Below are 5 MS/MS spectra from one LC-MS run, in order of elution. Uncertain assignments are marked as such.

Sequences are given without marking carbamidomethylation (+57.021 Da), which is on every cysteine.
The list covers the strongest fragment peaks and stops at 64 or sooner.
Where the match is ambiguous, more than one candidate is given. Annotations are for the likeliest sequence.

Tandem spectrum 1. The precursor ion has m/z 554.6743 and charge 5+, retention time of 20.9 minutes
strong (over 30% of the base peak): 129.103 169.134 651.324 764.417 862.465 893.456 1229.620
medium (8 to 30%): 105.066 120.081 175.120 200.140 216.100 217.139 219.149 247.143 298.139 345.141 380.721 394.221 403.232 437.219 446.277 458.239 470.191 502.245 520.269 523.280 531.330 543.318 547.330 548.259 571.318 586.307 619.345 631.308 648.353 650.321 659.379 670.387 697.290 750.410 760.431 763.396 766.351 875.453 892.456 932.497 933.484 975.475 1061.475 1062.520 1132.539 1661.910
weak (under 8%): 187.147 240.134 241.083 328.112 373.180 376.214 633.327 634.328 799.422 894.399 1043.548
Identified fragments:
ion	m/z
y1	175.120
internal GGT	216.100
a2	217.139
internal PAE	298.139
internal EGGT	345.141
y7++	380.721
y3	403.232
internal ELHG	437.219
y9-NH3++	458.239
internal PAEGD	470.191
y4	531.330
y6	659.379
y15++	750.410
y7	760.431
y8	875.453
y9	932.497
y11	1132.539
y12	1229.620
Best match: LMELHGEGGTSSAAAKPAEGDTGAKVER
Estimated confidence: 0.90

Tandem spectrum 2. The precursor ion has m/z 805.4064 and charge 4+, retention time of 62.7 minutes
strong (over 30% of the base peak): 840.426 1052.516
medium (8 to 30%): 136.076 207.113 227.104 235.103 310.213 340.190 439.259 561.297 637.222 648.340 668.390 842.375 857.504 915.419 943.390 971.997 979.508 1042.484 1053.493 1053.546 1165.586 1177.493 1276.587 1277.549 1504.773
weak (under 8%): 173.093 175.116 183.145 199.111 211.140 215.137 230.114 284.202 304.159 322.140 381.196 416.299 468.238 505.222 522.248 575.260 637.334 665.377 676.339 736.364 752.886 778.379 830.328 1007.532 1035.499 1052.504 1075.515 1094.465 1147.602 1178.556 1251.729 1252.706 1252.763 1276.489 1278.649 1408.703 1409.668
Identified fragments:
ion	m/z
imm Y	136.076
y1	175.116
a2	207.113
b2	235.103
internal IVP	310.213
b3	322.140
y3	416.299
y17+++	648.340
y5	668.390
y13++	752.886
y7	840.426
y17++	971.997
y9-NH3	1035.499
y9	1052.516
b19-NH3++	1075.515
y10-H2O	1147.602
y10	1165.586
b10	1177.493
b11	1276.587
y11	1278.649
y13	1504.773
Best match: YASICQM[Oxidation]HGIVPIVEPEILPDGDHDLKR
Estimated confidence: 0.90

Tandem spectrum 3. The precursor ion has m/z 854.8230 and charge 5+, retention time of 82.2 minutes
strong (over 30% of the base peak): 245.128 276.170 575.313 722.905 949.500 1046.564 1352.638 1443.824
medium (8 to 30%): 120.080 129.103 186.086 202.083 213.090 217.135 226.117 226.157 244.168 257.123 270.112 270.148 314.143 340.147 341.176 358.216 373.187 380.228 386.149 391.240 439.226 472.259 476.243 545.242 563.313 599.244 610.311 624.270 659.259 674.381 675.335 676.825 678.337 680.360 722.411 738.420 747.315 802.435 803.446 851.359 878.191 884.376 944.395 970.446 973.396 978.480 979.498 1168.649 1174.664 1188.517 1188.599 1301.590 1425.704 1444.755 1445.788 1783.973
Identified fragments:
ion	m/z
imm F	120.080
b2	202.083
internal GQA	257.123
internal PAT	270.148
y2	276.170
internal FPQ	373.187
internal PQC	386.149
internal PFQV	472.259
y4	476.243
y5	575.313
b7-NH3	599.244
y6	674.381
y13++	722.411
internal PQCVFD	747.315
y7	802.435
y8	949.500
b10-H2O	970.446
y9	1046.564
y10	1174.664
y13	1443.824
y16	1783.973
Best match: SNTGGQAFPQCVFDHWQILQGDPKDPATKPFQVVAETR
Estimated confidence: 0.90

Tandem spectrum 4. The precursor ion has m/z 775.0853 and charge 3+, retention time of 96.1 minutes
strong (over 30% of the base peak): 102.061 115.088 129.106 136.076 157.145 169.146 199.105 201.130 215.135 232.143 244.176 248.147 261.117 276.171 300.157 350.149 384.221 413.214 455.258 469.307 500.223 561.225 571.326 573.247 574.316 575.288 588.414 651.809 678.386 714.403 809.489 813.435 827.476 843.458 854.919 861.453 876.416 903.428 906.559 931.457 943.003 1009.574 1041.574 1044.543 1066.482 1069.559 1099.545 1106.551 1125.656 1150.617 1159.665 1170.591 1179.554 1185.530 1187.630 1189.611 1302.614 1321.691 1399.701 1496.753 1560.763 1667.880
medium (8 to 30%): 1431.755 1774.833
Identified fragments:
ion	m/z
imm Y	136.076
b3	300.157
b7	714.403
b8-H2O	809.489
b8	827.476
y12	1399.701
y13	1496.753
b16-NH3	1667.880
Best match: LGEIVTTIPTIGFNVETVEYK
Estimated confidence: 0.35
Alternatives: anything else (0.65)

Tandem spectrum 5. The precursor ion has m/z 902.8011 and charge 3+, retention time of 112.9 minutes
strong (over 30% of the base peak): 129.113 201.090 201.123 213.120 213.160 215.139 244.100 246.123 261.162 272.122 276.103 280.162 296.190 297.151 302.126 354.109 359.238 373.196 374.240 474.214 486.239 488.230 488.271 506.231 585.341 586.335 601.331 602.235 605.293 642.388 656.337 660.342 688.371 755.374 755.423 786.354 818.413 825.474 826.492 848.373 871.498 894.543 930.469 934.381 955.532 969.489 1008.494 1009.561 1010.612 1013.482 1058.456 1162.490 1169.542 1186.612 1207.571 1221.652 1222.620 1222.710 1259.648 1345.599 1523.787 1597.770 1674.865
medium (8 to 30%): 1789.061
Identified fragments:
ion	m/z
imm R	129.113
b2	213.160
y3	359.238
y5	585.341
b7-H2O	755.423
y8	894.543
y9	1009.561
y11	1221.652
Best match: VLLSICSLLCDPNPDDPLVPEIAR
Estimated confidence: 0.90

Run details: The analysed material came from Cyprinus carpio. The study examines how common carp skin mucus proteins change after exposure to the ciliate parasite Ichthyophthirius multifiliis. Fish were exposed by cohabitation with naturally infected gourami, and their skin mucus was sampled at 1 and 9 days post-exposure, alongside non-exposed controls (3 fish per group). Recorded for this sample: material: skin mucus; treatment: Ichthyophthirius multifiliis exposure by cohabitation; time: 1 day post-exposure; group: exposed 1 day. The peptides result from digestion with trypsin. Mass spectrometer: TripleTOF 5600.